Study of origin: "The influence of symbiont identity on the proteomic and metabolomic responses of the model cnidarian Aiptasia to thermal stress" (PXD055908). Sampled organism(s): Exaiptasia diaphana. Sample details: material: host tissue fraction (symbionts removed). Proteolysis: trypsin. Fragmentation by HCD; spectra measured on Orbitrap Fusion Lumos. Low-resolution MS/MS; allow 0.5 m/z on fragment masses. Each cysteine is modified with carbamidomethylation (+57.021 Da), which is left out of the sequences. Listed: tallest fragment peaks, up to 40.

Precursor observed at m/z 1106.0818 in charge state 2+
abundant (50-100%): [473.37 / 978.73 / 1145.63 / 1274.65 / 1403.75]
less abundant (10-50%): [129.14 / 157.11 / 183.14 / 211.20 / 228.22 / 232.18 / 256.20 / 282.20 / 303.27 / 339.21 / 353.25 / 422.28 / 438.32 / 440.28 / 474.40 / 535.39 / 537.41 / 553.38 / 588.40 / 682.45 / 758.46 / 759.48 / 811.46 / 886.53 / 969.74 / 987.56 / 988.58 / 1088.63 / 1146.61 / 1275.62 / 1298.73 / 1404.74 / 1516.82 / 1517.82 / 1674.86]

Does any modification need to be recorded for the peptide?
No.

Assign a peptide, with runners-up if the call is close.
GVVPLAGTLEEGTTQGLDGLAGR - very high

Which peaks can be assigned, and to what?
{"129.14": "a2", "157.11": "b2", "228.22": "a3", "232.18": "y2", "256.20": "b3", "303.27": "y3", "353.25": "b4", "438.32": "a5", "473.37": "y5", "474.40": "y5 isotope", "537.41": "b6", "588.40": "y6", "758.46": "y8", "759.48": "y8 isotope", "886.53": "y9", "969.74": "y20-H2O++", "978.73": "y20++", "987.56": "y10", "988.58": "y10 isotope", "1088.63": "y11", "1145.63": "y12", "1146.61": "y12 isotope", "1274.65": "y13", "1275.62": "y13 isotope", "1403.75": "y14", "1404.74": "y14 isotope", "1516.82": "y15", "1517.82": "y15 isotope", "1674.86": "y17"}

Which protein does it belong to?
Fructose-bisphosphate aldolase (A0A913WT73), residues 109 to 131.

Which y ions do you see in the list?
y2, y3, y5, y6, y8, y9, y10, y11, y12, y13, y14, y15, y17 and y20.

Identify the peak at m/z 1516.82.
The peak at m/z 1516.82 comes from y15, that is, the last 15 residues (LEEGTTQGLDGLAGR), charge 1+.

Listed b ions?
b2, b3, b4 and b6.